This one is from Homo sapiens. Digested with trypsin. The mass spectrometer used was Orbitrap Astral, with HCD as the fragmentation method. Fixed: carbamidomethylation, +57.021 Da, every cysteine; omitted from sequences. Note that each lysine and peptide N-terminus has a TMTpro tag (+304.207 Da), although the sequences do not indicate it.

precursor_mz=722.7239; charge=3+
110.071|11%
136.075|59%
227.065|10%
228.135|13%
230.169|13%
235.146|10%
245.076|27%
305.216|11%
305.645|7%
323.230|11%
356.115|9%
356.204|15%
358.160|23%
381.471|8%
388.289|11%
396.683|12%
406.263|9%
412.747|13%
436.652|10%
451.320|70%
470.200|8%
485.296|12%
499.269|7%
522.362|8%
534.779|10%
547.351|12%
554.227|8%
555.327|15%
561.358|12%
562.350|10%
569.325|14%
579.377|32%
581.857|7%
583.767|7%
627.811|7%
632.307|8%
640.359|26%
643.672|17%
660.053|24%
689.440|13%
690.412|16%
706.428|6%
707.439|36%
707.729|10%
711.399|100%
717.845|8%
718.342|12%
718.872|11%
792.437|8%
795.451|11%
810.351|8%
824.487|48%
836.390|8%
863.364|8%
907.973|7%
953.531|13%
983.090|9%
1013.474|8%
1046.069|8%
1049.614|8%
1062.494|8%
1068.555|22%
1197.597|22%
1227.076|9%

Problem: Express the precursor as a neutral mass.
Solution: It comes to 2165.150 Da, via (m/z − 1.00728) × 3.

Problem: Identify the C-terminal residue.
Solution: The residue is lysine (K).

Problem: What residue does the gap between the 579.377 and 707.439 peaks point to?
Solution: Between the peaks lies a gap of 128.062, matching glutamine (Q), for which the residue mass is 128.059.

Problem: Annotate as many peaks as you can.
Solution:
  136.075 imm Y
  227.065 ED-H2O internal
  228.135 VQ internal
  245.076 ED internal
  305.216 whole tag
  358.160 IED internal
  406.263 b1
  451.320 y1
  485.296 y5++
  562.350 y2-NH3
  569.325 b2
  579.377 y2
  640.359 b3
  690.412 y3-NH3
  707.439 y3
  711.399 b4
  824.487 b5
  953.531 b6
  1068.555 b7
  1197.597 b8

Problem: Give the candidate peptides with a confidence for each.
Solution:
- TYAAIEDEYVQQK - 0.99

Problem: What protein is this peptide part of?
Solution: Apolipoprotein L3 (APOL3, O95236), residues 132 to 144.